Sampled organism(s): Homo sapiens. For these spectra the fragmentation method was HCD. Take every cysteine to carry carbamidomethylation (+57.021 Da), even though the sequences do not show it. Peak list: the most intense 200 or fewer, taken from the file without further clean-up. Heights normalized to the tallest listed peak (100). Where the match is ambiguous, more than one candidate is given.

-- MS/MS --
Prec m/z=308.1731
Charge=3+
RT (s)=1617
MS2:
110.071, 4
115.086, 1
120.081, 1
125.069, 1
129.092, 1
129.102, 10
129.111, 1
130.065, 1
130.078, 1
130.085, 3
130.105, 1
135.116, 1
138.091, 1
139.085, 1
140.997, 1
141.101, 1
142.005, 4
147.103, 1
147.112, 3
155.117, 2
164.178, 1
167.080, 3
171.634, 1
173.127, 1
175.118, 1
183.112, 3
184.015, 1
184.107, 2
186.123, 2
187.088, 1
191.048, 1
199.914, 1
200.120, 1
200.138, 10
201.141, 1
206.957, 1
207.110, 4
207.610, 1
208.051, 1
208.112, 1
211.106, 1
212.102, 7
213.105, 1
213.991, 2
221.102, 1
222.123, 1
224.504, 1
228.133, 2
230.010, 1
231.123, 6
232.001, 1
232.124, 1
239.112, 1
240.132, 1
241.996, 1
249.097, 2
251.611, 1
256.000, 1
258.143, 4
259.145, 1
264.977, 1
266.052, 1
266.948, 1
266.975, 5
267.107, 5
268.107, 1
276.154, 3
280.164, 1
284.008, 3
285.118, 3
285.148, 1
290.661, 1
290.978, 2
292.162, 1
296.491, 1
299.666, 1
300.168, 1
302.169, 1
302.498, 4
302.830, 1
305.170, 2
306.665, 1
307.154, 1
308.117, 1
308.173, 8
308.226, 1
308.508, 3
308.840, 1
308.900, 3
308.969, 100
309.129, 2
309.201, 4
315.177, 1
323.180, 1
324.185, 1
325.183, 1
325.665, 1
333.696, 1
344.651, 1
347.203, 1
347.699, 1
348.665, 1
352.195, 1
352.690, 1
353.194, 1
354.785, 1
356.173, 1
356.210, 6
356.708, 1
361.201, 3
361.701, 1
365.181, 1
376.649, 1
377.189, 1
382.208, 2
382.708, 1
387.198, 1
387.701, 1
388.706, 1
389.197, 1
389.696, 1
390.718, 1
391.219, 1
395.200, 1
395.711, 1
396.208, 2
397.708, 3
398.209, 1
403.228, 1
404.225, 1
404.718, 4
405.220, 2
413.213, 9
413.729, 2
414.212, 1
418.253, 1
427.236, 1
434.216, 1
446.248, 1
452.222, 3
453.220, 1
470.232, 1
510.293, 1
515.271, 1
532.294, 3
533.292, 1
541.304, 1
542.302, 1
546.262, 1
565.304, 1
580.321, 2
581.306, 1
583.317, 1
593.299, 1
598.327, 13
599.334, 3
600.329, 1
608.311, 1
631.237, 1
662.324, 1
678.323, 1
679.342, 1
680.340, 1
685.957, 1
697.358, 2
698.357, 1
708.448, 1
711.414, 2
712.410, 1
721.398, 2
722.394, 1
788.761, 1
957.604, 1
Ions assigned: 147.112 = y1, 276.154 = y2, 413.213 = y3, 207.110 = y3^2, 541.304 = y4, 598.327 = y5, 299.666 = y5^2, 711.414 = y6, 356.210 = y6^2, 212.102 = b2, 325.183 = b3, 382.208 = b4, 510.293 = b5, 129.102 = y1-H2O, 130.085 = y1-NH3, 258.143 = y2-H2O, 130.065 = y2-NH3^2, 395.200 = y3-H2O, 580.321 = y5-H2O, 581.306 = y5-NH3, 290.661 = y5-H2O^2, 347.203 = y6-H2O^2, 347.699 = y6-NH3^2, 404.225 = y7-H2O^2, 404.718 = y7-NH3^2, 365.181 = b4-NH3, 315.177 = b6-H2O^2, 184.107 = a2, 302.169 = precursor-H2O^3, 302.498 = precursor-NH3^3, 308.173 = precursor^3, 186.123 = int. GK, 200.138 = int. NL-CO, 228.133 = int. NL, 239.112 = int. HE-CO, 249.097 = int. HE-H2O, 267.107 = int. HE, 323.180 = int. GKH, 452.222 = int. GKHE, 110.071 = H immonium, 201.141 = int. NL-CO isotope, 207.610 = y3^2 isotope, 213.105 = b2 isotope, 259.145 = y2-H2O isotope, 268.107 = int. HE isotope, 300.168 = y5^2 isotope, 302.830 = precursor-NH3^3 isotope, 308.508 = precursor^3 isotope, 308.840 = precursor^3 2nd isotope, 356.708 = y6^2 isotope, 405.220 = y7-NH3^2 isotope, 542.302 = y4 isotope, 599.334 = y5 isotope
Best hit: PNLGKHEK
Confidence: 99%
Runners-up: n/a
Mods: none
Calculated monoisotopic mass: 921.5032 Da
Precursor error: -6.2 ppm
Intensity explained: 41%
Bonds covered: 6 of 7
From protein: Creatine kinase B-type (CKB, P12277)
Residues: 300-307
Organism: Homo sapiens
Order not shown by the fragments: P1-N2